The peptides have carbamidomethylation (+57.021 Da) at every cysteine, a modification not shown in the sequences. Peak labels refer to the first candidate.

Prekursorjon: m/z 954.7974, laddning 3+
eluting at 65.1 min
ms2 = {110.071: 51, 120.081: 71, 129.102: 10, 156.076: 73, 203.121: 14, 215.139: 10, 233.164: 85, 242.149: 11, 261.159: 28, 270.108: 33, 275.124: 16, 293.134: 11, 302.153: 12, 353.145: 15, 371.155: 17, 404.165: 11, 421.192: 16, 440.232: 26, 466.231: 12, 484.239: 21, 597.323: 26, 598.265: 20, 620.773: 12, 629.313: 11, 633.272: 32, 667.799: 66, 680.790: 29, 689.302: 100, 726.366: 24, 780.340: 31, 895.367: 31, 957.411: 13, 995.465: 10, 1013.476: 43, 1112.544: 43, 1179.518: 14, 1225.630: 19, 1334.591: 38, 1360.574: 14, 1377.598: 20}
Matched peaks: 156.076 is y1; 293.134 is y2; 421.192 is y3; 633.272 is y5; 780.340 is y6; 895.367 is y7; 1377.598 is y11; 689.302 is y11^2+; 261.159 is b2; 275.124 is y2-18; 404.165 is y3-17; 1360.574 is y11-17; 680.790 is y11-17^2+; 233.164 is a2; 215.139 is internal-TI; 270.108 is internal-PGD; 371.155 is internal-PGDT; 484.239 is internal-PGDTI; 597.323 is internal-PGDTIL; 598.265 is internal-PPMR(+0.98)D; 110.071 is imm(H); 120.081 is imm(F)
Leading candidate: IFPGDTILETGEVIPPMR(+0.98)DFPDQHH, 0.40 / something else, 0.60
Observed mass: 2861.370 Da

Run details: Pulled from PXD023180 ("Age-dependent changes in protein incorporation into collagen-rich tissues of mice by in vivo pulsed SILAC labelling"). The sample derives from Mus musculus. Sample details: treatment: pulsed SILAC heavy lysine diet. Digestion of the proteins employed trypsin. Fragmentation mode: HCD.